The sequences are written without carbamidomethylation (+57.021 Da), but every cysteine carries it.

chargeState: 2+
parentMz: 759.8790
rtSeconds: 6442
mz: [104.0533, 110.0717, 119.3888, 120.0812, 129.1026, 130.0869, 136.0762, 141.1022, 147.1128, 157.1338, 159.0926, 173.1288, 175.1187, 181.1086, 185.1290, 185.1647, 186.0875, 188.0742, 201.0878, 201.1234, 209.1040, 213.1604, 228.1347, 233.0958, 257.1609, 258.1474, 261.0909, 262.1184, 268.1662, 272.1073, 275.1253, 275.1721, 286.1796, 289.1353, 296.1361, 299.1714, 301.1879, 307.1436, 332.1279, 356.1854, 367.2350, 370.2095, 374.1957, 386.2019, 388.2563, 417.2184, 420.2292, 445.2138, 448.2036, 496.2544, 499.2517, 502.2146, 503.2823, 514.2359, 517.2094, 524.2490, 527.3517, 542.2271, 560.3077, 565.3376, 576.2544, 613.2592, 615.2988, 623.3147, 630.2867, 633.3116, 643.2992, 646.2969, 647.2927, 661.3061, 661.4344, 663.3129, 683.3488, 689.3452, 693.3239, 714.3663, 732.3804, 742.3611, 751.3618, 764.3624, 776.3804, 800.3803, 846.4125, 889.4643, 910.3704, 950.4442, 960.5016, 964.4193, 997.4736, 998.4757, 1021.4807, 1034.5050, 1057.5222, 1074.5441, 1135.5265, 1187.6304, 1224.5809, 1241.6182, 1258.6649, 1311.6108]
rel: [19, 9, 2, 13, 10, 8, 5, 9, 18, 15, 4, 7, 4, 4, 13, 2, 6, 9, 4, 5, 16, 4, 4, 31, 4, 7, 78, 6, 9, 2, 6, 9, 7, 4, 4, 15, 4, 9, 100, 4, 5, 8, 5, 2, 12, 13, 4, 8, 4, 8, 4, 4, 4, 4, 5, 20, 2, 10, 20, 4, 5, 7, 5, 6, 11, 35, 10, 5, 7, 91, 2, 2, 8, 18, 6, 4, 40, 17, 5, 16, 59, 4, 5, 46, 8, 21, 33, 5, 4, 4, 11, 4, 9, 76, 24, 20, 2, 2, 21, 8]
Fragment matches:
b3	332.1279
b2	261.0909
y10	1074.5441
y7	776.3804
y8	889.4643
y9	960.5016
a2	233.0958
y12	1258.6649
y5	560.3077
y11	1187.6304
imm(M)	104.0533
y1	147.1128
y6	689.3452
internal AI-CO	157.1338
internal AIN	299.1714
a4	417.2184
internal AI	185.1290
y3	388.2563
b6	630.2867
y1-H2O	129.1026
b5-NH3	542.2271
y10-NH3	1057.5222
y2	275.1721
y1-NH3	130.0869
b4	445.2138
internal AINA	370.2095
internal LS-CO	173.1288
y2-NH3	258.1474
internal NA	186.0875
p-NH3^2	751.3618
internal LS	201.1234
internal EA	201.0878
internal IN	228.1347
y4	503.2823
y2-H2O	257.1609
internal NALS	386.2019
Top hit: MEAINALSEGDLQK (0.99)
Mods: none
Formula: C63H107N17O24S
Monoisotopic mass: 1517.7396 Da
Intensity explained: 56%
Bond coverage: 12 of 13

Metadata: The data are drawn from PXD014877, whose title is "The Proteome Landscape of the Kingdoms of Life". The sample: organism: Gallus gallus; fraction: high-pH fraction 7. The protease used was trypsin. Spectra were recorded on Q Exactive using HCD fragmentation.